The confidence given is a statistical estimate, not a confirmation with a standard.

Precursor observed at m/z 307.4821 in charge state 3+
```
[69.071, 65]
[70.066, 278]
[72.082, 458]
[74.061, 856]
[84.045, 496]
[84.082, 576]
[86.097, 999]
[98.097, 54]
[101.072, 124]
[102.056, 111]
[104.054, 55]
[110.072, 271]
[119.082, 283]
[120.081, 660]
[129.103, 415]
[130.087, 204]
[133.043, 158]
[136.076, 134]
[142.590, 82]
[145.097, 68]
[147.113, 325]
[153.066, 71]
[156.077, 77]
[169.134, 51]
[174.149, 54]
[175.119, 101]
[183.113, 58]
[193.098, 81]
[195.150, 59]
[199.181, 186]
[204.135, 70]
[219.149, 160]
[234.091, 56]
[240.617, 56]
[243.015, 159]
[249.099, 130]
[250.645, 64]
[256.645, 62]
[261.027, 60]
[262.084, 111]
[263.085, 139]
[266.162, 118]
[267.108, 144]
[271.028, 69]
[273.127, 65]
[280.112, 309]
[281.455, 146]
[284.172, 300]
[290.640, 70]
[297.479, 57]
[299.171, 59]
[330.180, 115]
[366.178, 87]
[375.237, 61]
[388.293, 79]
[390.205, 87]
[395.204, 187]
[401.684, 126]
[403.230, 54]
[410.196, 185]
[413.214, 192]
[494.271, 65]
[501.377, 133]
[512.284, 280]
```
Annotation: y1(2+) at 74.06; imm(F) at 120.08; imm(K-17) at 84.08; imm(E-18) at 84.05; imm(V) at 72.08; y1-18 at 129.10; y1 at 147.11; y2 at 284.17; y4 at 512.28; imm(H) at 110.07; y1-17 at 130.09; y3 at 413.21; y3-18 at 395.20; y6(2+) at 410.20; imm(C(cam)) at 133.04; y6-17(2+) at 401.68; y2-18 at 266.16; y5(2+) at 330.18; b2 at 262.08; imm(E) at 102.06; int(VEH) at 366.18; y2(2+) at 142.59; y4-18 at 494.27; y4(2+) at 256.65; a2 at 234.09
Candidates:
1) TC[+57.0215]FVEHK | firm
Mods: carbamidomethylation on C2; Molecular formula: C40H61N11O12S; Theoretical neutral mass: 919.4222 Da; Precursor mass error: +2.5 ppm; Matched intensity: 57%; Backbone bonds with an ion: 6 of 6; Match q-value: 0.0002; Source protein: [NU+] prion formation protein 1 (NEW1, Q08972); Residues: 633-639; Measured neutral mass: 919.424 Da

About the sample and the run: The biological source of the sample is Saccharomyces cerevisiae. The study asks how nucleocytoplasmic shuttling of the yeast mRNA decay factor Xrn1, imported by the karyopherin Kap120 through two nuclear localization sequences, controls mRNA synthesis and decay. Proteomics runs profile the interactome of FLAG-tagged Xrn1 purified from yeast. The sample: treatment: anti-FLAG pull-down (bait Xrn1-FLAG); extract: SDS-PAGE in-gel tryptic digest. Protein digestion was performed with trypsin. Tandem mass spectra were obtained on Q Exactive by means of HCD fragmentation.